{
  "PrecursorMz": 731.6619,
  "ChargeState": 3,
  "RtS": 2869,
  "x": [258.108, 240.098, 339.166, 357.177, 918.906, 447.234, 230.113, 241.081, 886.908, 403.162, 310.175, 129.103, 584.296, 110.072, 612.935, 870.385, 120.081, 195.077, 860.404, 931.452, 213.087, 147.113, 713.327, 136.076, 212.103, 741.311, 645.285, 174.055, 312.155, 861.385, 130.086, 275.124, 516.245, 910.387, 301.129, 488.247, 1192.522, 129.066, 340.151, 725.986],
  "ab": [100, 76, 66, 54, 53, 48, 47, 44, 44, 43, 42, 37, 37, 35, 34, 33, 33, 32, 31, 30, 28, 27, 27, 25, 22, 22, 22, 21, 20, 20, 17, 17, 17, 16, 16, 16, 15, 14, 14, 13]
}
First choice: QEVPSW(diox)LENM(ox)AFEHHYK - probable
Modified residues: dioxidation on W6 and oxidation on M10 | Formula: C98H137N25O31S | Mass error: +0.3 ppm | Intensity explained: 88% | Backbone bonds with an ion: 11 of 16 | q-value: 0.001 | Residues whose order the peaks leave open: Q1-E2, S5-E8, N9-M10
Fragment ions:
147.113 y1+
310.175 y2+
447.234 y3+
584.296 y4+
713.327 y5+
860.404 y6+
931.452 y7+
1192.522 y9+
870.385 y13++
918.906 y14++
612.935 y14+++
258.108 b2+
357.177 b3+
129.103 y1-H2O+
130.086 y1-NH3+
861.385 y13-H2O++
886.908 y14-CH4SO++
910.387 y14-NH3++
240.098 b2-H2O+
241.081 b2-NH3+
339.166 b3-H2O+
340.151 b3-NH3+
741.311 b6-H2O+
230.113 a2+
725.986 p-NH3+++
275.124 internal HH
301.129 internal HY
403.162 internal PSW(diox)
516.245 internal PSW(diox)L
645.285 internal PSW(diox)LE
110.072 immonium H
120.081 immonium F
136.076 immonium Y

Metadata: Species: Mus musculus. Conditions of this sample: strain: E14 mouse embryonic stem cells; material: cell lysate; genotype: stable expression of human PADI4; extract: cyclic peptide pull-down. The peptides come from proteins digested with trypsin. Spectra were recorded on Q Exactive using HCD fragmentation.